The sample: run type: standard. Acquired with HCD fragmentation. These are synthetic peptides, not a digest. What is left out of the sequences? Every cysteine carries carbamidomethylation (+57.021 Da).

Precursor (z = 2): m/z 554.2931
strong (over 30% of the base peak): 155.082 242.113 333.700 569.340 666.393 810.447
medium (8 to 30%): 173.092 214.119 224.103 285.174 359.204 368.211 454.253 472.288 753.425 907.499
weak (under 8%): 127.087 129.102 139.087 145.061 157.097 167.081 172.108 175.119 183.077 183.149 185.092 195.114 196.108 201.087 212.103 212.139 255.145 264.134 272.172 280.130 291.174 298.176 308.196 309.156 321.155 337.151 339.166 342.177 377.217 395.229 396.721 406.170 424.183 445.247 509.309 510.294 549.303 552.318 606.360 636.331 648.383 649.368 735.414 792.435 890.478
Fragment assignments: 127.087 is PG-CO internal; 145.061 is GS internal; 155.082 is PG internal; 157.097 is SP-CO internal; 167.081 is SP-H2O internal; 173.092 is a2; 175.119 is y1; 183.077 is b2-H2O; 185.092 is SP internal; 195.114 is PP internal; 201.087 is b2; 224.103 is PGS-H2O internal; 242.113 is PGS internal; 255.145 is y2-NH3; 272.172 is y2; 280.130 is b3-H2O; 285.174 is y5²⁺; 298.176 is PLS internal; 308.196 is PPL internal; 333.700 is y6²⁺; 337.151 is b4-H2O; 339.166 is PGSP internal; 342.177 is y3-NH3; 359.204 is y3; 368.211 is y7-H2O²⁺; 377.217 is y7²⁺; 395.229 is SPPL internal; 396.721 is y8-H2O²⁺; 424.183 is b5-H2O; 445.247 is y9-H2O²⁺; 454.253 is y9²⁺; 472.288 is y4; 549.303 is PGSPPL internal; 552.318 is y5-NH3; 569.340 is y5; 648.383 is y6-H2O; 649.368 is y6-NH3; 666.393 is y6; 735.414 is y7-H2O; 753.425 is y7; 792.435 is y8-H2O; 810.447 is y8; 890.478 is y9-NH3; 907.499 is y9
Suggested sequence: EAPGSPPLSPR (0.99)
Calculated mass: 1106.5720 Da
Mass error: -0.3 ppm
Cleavages seen: 9 of 10
Measured neutral mass: 1106.572 Da
Residues the ladder does not order: E1-A2